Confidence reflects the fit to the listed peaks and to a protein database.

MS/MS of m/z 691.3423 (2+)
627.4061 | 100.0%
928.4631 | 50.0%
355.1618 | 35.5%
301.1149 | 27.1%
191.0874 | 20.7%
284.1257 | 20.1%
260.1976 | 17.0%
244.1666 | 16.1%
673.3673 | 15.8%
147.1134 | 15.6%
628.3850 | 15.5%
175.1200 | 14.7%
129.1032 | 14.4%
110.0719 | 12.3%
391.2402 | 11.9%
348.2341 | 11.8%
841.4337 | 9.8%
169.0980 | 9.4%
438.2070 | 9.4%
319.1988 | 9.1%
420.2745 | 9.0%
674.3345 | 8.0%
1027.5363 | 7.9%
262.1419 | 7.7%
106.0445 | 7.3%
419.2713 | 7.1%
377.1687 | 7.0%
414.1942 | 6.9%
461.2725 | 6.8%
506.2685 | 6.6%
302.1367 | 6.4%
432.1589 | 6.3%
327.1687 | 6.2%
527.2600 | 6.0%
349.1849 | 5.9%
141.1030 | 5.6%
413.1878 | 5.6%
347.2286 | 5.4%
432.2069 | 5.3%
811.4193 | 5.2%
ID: PADAVSGGVAAHSSR, probability 99%
Chemical formula: C56H92N20O21
Intensity explained: 31%
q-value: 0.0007
Organism: Streptomyces rimosus
Order not fixed by the main ion series: P1-A2, G7-H12
Fragment annotation: y1 at 175.1200, y3 at 349.1849, y9 at 841.4337, y10 at 928.4631, y11 at 1027.5363, b2 at 169.0980, b3 at 284.1257, b4 at 355.1618, a2 at 141.1030, a4 at 327.1687, imm(H) at 110.0719

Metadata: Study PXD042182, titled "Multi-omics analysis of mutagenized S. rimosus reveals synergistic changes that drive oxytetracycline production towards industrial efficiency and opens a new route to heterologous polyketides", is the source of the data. This one is from Streptomyces rimosus subsp. rimosus. Digestion protease: trypsin. Acquisition instrument: Q Exactive HF. The peak lists were processed by MaxQuant, which moves fragments of known charge to their 1+ m/z.